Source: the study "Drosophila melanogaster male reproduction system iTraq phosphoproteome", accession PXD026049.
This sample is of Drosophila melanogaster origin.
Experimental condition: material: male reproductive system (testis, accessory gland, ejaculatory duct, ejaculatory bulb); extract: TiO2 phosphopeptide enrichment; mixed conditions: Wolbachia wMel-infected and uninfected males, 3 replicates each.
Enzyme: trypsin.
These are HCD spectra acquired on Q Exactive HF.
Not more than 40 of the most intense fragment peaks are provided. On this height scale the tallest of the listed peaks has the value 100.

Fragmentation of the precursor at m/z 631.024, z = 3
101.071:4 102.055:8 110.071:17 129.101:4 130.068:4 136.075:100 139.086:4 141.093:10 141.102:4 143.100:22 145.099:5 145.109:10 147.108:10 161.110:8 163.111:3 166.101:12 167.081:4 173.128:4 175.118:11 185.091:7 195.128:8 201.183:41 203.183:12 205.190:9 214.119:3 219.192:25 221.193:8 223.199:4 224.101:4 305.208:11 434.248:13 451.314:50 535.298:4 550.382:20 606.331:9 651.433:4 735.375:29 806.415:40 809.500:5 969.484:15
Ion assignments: 451.314 = y1 +K[iTRAQ8plex], 550.382 = y2 +V, 651.433 = y3 +T, 809.500 = y5 +GT, 434.248 = b1 +[iTRAQ8plex]-E, 535.298 = b2 +T, 606.331 = b3 +A, 735.375 = b4 +E, 806.415 = b5 +A, 969.484 = b6 +Y, 102.055 = imm. E, 136.075 = imm. Y, 305.208 = cleaved tag
Proposed sequence: [iTRAQ8plex]-ETAEAYLGTTVK[iTRAQ8plex] - near certain, 99%
Modified residues: an iTRAQ 8-plex tag on the N-terminus and an iTRAQ 8-plex tag on K12 | Calculated monoisotopic mass: 1890.0560 Da | Matched intensity: 54% | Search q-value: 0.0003 | Taxon: Drosophila melanogaster | Residues whose order the peaks leave open: G8-T9